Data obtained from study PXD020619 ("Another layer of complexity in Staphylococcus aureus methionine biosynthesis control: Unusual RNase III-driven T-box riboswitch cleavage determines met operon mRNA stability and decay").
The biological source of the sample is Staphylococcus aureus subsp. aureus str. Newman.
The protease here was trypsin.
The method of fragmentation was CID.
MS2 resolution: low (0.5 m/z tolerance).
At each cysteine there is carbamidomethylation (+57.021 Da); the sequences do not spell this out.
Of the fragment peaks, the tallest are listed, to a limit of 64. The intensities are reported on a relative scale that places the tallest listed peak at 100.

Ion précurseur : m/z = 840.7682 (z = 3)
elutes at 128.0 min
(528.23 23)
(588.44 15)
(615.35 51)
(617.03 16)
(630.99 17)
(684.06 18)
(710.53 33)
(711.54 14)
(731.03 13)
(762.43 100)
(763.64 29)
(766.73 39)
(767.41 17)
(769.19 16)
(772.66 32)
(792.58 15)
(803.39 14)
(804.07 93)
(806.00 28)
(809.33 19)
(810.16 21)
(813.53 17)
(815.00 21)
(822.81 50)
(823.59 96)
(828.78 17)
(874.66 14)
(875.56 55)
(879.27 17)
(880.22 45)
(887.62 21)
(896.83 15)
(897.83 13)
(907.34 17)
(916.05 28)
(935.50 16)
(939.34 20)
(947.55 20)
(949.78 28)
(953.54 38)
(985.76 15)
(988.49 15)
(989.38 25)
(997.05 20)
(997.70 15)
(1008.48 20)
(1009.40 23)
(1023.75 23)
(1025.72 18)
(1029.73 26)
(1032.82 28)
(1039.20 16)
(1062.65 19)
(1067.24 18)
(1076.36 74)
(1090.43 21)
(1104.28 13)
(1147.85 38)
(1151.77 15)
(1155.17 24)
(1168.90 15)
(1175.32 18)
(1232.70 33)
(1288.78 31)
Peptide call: IIDYCTENR[Label:13C(6)15N(4)]LPFILFSASGGAR[Label:13C(6)15N(4)]
Est. probability: 99%
Also possible: n/a
Mods: a heavy SILAC label on R9 and a heavy SILAC label on R22; Elemental formula: C100[13C]12H174N22[15N]8O33S; Mass error: +3.3 ppm; Explained intensity: 50%; Bond coverage: 16 of 21; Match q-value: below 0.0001; Source protein: Acetyl-coenzyme A carboxylase carboxyl transferase subunit beta (accD, A6QHN5); Location: 148-169; Species: Staphylococcus aureus; Order taken from the database: C5-E7, P11-F12, G19-A21
Fragment assignments:
528.23,y6
588.44,b9(2+)
615.35,y7
617.03,y12(2+)
762.43,y8
766.73,b12(2+)
803.39,y21(3+)
813.53,y15(2+)
823.59,b13(2+)
875.56,y9
880.22,b14(2+)
953.54,b15(2+)
988.49,y10
997.05,b16(2+)
1008.48,y18(2+)
1009.40,b8
1023.75,b17-H2O(2+)
1032.82,b17(2+)
1067.24,b18-H2O(2+)
1076.36,b18(2+)
1090.43,y19(2+)
1147.85,y20(2+)
1168.90,b21(2+)
1232.70,y12
1288.78,b10